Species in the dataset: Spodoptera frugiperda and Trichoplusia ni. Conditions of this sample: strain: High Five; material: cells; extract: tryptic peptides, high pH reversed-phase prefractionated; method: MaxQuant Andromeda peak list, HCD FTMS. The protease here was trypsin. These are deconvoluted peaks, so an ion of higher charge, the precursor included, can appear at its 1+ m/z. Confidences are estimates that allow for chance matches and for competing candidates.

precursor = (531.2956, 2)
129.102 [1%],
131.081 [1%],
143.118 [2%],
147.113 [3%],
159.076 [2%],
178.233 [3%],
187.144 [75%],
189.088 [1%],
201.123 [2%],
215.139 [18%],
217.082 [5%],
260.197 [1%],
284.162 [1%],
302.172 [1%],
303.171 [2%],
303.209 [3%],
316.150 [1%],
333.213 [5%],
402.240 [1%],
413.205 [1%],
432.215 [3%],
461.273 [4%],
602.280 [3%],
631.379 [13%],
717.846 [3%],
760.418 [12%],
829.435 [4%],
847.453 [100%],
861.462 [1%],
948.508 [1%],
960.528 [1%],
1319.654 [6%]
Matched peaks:
129.102 y1-H2O
147.113 y1
187.144 a2
189.088 SE-CO internal
201.123 LS internal
215.139 b2
217.082 SE internal
284.162 b3-H2O
302.172 b3
316.150 SEV internal
333.213 y3
413.205 b4-H2O
461.273 y4
631.379 y6
760.418 y7
829.435 y8-H2O
847.453 y8
Possible peptides:
1) TLSEVAQSVK (almost certain, 99%)
PTMs: none; Chemical formula: C45H80N12O17; Error: +0.2 ppm; Bond coverage: 6 of 9; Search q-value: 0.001; Source protein: Phosphatidylinositol 4-phosphate 3-kinase C2 domain-containing subunit alpha isoform X1 (LOC113507614, A0A7E5X1F8); Protein's organism: Trichoplusia ni; Residues whose order the peaks leave open: T1-L2, V5-A6, S8-V9